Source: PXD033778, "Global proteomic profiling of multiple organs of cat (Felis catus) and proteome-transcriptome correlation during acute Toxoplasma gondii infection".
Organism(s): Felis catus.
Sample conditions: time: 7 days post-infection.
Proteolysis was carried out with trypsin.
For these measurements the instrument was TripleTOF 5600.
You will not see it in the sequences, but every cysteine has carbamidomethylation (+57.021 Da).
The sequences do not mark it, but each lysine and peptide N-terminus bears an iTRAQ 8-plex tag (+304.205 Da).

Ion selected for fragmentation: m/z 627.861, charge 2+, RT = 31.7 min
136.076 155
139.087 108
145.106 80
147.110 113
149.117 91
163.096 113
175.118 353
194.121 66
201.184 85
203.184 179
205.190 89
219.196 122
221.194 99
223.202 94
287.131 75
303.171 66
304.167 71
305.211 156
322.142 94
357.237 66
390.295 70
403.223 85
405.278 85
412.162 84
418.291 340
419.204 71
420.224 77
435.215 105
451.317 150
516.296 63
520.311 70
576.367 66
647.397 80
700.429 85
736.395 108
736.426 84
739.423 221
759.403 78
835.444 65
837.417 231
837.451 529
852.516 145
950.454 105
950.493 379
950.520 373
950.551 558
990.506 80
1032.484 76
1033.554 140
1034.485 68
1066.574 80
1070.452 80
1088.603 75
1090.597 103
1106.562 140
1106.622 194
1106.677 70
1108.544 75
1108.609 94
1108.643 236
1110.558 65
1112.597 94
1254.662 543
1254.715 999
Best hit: ITGYIVER
Conf.: 0.99
Runners-up: none close
Mods: only the fixed ones
Formula: C50[13C]7H95N14[15N]O16
Calculated monoisotopic mass: 1253.7286 Da
Intensity explained: 24%
Cleavages seen: 7 of 7
From protein: Titin (TTN, A0ABI8A553)
Organism: Felis catus
Neutral mass: 1253.707 Da
Residues the ladder does not order: none
Peak identities: 837.451 y7; 175.118 y1; 418.291 b1; 739.423 b4; 305.211 whole tag; 136.076 imm. Y; 852.516 b5; 736.395 y6; 403.223 y3; 287.131 y2-NH3; 304.167 y2; 390.295 a1; 576.367 b3